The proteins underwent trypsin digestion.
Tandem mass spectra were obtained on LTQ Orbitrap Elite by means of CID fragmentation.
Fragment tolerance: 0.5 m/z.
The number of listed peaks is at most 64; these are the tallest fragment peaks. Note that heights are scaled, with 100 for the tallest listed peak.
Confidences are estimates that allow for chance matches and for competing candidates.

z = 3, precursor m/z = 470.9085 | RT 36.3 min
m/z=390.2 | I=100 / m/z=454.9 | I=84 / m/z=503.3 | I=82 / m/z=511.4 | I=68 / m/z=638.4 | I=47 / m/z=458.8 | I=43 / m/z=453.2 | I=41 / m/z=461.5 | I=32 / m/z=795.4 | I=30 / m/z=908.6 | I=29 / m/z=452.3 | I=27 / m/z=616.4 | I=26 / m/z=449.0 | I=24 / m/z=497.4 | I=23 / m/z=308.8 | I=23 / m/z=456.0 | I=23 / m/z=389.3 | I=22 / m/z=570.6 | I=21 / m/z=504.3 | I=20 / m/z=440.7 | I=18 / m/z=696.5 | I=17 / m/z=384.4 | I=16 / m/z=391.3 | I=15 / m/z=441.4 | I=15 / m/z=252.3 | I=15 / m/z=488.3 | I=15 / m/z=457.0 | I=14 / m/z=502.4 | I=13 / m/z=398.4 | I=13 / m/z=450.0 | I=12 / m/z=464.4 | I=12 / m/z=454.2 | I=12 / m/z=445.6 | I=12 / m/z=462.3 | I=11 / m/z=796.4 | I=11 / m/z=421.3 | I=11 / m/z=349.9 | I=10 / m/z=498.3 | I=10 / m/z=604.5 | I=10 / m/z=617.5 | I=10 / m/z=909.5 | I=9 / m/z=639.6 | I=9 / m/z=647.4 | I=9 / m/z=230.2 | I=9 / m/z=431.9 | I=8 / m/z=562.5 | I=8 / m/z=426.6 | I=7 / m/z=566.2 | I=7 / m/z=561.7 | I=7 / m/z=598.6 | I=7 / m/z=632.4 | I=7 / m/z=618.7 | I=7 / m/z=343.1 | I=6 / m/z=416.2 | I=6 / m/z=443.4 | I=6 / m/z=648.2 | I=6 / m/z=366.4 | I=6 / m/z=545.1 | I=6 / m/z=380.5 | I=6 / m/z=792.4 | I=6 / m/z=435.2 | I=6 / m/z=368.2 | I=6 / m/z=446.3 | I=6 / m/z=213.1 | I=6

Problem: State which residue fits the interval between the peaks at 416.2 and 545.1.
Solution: A residue mass of 129.0, that of glutamate (E), matches the observed gap of 128.9.

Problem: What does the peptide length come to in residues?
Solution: Number of residues: 13.

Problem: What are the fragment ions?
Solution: y4 (390.2); y5 +I (503.3); y5++ (252.3); y6 +L (616.4); y6++ (308.8); b2 +TK (230.2); b4 +AD (416.2); b5 +E (545.1); b6 +S (632.4); b7 +Y (795.4); b7++ (398.4); b8 +L (908.6); b8++ (454.9); b9++ +I (511.4); b11++ +GE (604.5); b2-NH3 (213.1); b7-H2O++ (389.3); b9-H2O++ (502.4); y4 13C (391.3); y5 13C (504.3); y6 13C (617.5); b7 13C (796.4); b8 13C (909.5)

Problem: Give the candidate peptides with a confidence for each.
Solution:
- TKADESYLIGEGK - 0.99

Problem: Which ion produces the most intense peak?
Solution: What appears at m/z 390.2 is y4, namely the last 4 residues (GEGK), charge 1+.

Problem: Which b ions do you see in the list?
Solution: b2, b4, b5, b6, b7, b8, b9 and b11.

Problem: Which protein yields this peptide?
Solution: Pyruvate carboxylase (pycA, A0AAX3H520), residues 46 to 58 (other genes whose proteins hold it: 1).